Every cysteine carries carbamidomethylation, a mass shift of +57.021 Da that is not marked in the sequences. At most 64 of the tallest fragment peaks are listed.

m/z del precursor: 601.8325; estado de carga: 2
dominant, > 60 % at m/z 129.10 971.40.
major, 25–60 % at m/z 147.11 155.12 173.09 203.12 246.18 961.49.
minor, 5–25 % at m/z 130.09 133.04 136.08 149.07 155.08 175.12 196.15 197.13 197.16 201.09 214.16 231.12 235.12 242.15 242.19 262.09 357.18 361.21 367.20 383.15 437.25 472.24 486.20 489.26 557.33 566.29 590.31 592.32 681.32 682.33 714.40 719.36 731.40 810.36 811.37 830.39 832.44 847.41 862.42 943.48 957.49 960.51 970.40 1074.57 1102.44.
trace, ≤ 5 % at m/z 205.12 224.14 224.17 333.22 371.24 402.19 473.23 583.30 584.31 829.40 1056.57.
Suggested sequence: KLETELQDVK
Posterior probability: 0.99
Matched intensity: 38%; Backbone bonds with an ion: 8 of 9; Order not fixed by the main ion series: E5-L6
Annotation:
129.10 y1-H2O
130.09 y1-NH3
147.11 y1
224.17 b2-H2O
242.19 b2
246.18 y2
357.18 internal LQD
361.21 y3
472.24 y4-NH3
473.23 internal LETE
489.26 y4
583.30 b5-H2O
714.40 b6
731.40 y6
832.44 y7
943.48 y8-H2O
957.49 b8
961.49 y8
1056.57 b9
1074.57 y9
Probably mixed in: VMCEDEYVR (2+), giving y1 175.12, y3 437.25, y4 566.29, y5 681.32, y6 810.36, y7 970.40

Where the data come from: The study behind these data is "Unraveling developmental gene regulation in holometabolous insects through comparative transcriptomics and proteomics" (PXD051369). Derived from Bombyx mori. Experimental condition: material: whole animal; time: egg, freshly laid (white); stage: egg. Digestion protease: trypsin. MS2 spectra: HCD, acquired on Orbitrap Exploris 480.